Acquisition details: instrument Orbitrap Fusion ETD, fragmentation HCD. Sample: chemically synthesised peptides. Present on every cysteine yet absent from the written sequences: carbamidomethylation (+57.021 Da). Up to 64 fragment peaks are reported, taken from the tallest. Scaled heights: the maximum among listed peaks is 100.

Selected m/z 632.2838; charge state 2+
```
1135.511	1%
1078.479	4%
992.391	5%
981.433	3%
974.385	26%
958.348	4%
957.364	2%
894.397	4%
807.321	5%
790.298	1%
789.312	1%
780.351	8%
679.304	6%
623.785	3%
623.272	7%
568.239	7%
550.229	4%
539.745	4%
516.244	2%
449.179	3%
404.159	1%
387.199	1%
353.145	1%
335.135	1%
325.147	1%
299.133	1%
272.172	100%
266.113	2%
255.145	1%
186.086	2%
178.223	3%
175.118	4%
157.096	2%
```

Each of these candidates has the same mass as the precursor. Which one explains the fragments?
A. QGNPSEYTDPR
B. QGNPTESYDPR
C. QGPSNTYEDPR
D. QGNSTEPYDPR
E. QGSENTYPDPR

C, peptide QGPSNTYEDPR. Matching the b and y ions to the spectrum gives 9 for A, 8 for B, 13 for C, 8 for D and 8 for E.

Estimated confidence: 99%
Fragment matches:
y2 272.172
b9-H2O 974.385
y6 780.351
parent-H2O^2 623.272
b6-NH3 568.239
y5 679.304
b9 992.391
y9 1078.479
y1 175.118
y9^2 539.745
y7 894.397
y8 981.433
y4 516.244
b3-NH3 266.113
b2 186.086
int PSN 299.133
y3 387.199
a3 255.145
y10 1135.511
b4-NH3 353.145